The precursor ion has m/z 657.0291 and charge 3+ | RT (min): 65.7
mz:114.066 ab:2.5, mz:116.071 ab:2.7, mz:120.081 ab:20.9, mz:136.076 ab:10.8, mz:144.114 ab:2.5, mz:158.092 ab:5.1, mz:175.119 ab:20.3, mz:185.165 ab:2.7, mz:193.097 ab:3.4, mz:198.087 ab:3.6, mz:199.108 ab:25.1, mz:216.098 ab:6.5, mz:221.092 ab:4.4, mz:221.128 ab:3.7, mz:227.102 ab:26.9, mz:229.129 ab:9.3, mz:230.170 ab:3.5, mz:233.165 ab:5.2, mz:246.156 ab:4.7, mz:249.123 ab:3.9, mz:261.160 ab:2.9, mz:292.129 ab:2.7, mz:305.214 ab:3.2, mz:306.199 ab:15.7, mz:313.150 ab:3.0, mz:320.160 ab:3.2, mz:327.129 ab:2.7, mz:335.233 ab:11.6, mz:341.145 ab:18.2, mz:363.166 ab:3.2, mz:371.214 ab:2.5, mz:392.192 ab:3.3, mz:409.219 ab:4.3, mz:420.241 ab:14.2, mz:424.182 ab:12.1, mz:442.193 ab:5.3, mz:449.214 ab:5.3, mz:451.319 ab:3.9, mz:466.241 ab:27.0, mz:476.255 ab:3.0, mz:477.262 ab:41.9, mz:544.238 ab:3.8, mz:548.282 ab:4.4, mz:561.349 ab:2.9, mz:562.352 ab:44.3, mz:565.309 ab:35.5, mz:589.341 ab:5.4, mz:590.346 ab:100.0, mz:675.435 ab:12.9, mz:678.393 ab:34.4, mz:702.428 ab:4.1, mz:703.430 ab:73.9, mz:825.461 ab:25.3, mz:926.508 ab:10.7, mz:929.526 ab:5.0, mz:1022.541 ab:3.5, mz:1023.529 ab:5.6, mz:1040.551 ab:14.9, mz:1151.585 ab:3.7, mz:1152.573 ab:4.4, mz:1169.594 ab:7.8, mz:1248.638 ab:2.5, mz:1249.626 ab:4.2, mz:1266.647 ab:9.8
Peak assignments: {"Imm-F": 120.08, "Imm-Y": 136.08, "y1-NH3": 158.09, "y1": 175.12, "internal GY-CO": 193.10, "internal NT-H2O": 198.09, "internal PE-CO": 199.11, "internal NT": 216.10, "internal GY": 221.09, "internal TF-CO": 221.13, "internal PE": 227.10, "y2-NH3": 229.13, "internal FI-CO": 233.17, "y2": 246.16, "internal TF": 249.12, "internal FI": 261.16, "internal GYA": 292.13, "tag ion": 305.21, "internal VGY": 320.16, "internal PEN": 341.15, "internal NTF": 363.17, "y3-NH3": 392.19, "y3": 409.22, "b1": 420.24, "internal PENT": 442.19, "y4-NH3": 449.21, "y4": 466.24, "b2": 477.26, "y5-NH3": 548.28, "a3": 562.35, "y5": 565.31, "b3": 590.35, "a4": 675.44, "y6": 678.39, "b4": 703.43, "y7": 825.46, "y8": 926.51, "b6": 929.53, "y9-H2O": 1022.54, "y9-NH3": 1023.53, "y9": 1040.55, "y10-H2O": 1151.59, "y10-NH3": 1152.57, "y10": 1169.59, "y11-H2O": 1248.64, "y11-NH3": 1249.63, "y11": 1266.65}
Candidate: (tmtpro)-DGLLPENTFIVGYAR (near certain)
Calculated mass: 1968.0641 Da | Bonds covered: 14 of 14 | Organism: Homo sapiens | Observed mass: 1968.065 Da | Residues the ladder does not order: none

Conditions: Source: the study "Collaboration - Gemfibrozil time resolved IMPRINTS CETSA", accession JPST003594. Source organism: Homo sapiens. PC3 cells treated with gemfibrozil or DMSO, heat-challenged at several temperatures, soluble proteins digested, TMT16 labelled and pooled per temperature, fractionated offline, analysed on a Q Exactive. The digesting enzyme was trypsin. The instrument in this experiment was Q Exactive; ions were fragmented by HCD.